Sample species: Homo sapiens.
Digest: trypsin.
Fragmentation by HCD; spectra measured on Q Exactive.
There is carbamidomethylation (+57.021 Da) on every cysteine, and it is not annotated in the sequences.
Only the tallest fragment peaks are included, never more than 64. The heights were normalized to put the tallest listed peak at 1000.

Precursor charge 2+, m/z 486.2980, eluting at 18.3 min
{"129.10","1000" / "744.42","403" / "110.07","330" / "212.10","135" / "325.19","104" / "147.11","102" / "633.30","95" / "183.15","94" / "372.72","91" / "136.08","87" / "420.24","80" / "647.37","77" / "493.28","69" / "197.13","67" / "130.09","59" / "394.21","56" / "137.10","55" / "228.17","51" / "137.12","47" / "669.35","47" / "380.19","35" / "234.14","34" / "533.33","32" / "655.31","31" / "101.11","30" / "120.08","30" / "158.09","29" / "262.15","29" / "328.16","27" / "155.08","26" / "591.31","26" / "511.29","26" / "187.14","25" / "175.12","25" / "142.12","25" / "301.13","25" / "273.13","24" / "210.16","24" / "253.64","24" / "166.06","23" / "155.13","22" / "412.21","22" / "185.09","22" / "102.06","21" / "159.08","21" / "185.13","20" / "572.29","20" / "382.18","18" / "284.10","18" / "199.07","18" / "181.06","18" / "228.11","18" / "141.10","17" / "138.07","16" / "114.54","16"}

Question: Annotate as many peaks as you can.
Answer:
| m/z | ion |
|---|---|
| 147.11 | y1 |
| 234.14 | y2 |
| 420.24 | y4 |
| 533.33 | y5 |
| 647.37 | y6 |
| 744.42 | y7 |
| 372.72 | y7(2+) |
| 228.17 | b2 |
| 129.10 | y1-H2O |
| 130.09 | y1-NH3 |
| 210.16 | b2-H2O |
| 101.11 | a1 |
| 325.19 | internal PNL |
| 511.29 | internal PNLSV |

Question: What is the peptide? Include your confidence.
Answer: KVPNLSVSK
Certainty: secure, 99%